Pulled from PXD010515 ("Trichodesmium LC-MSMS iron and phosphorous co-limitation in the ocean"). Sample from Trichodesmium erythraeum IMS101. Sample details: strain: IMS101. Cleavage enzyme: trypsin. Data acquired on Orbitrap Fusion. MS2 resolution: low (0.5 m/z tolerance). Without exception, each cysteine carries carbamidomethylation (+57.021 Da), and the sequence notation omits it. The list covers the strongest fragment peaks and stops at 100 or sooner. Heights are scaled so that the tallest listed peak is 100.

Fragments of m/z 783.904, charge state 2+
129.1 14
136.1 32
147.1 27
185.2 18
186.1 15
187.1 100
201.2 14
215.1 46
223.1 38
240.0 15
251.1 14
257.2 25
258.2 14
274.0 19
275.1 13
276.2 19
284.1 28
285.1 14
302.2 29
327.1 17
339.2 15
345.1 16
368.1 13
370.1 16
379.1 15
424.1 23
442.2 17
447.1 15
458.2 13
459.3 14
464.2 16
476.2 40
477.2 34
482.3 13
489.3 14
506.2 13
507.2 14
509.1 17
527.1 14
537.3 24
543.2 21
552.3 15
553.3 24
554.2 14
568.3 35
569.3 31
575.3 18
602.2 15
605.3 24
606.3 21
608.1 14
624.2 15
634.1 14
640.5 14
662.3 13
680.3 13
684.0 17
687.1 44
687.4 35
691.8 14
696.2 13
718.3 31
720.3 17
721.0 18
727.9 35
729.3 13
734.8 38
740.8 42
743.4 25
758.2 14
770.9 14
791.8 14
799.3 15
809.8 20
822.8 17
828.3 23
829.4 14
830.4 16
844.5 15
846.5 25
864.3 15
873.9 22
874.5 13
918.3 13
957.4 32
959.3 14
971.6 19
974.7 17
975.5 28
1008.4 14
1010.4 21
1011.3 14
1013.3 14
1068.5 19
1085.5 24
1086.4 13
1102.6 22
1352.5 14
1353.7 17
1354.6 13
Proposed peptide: TLSYQQQLESLEK (99%)
Chemical formula: C68H111N17O25 | Explained intensity: 26% | Protein match: HAD-superfamily hydrolase, subfamily IA, variant 3 (Tery_1995, Q113S9) | Position in protein: 78-90 | Organism: Trichodesmium erythraeum | Neutral mass: 1565.793 Da
Annotated peaks: y1 147.1, y2 276.2, y4 476.2, y5 605.3, y6 718.3, y7 846.5, y9 1102.6, y11 1352.5, b2 215.1, b3 302.2, y4-18 458.2, y9-17 1085.5, b3-18 284.1, b4-18 447.1, b5-18 575.3, a2 187.1, a3 274.0, imm(Y) 136.1, y9-17 M+1 1086.4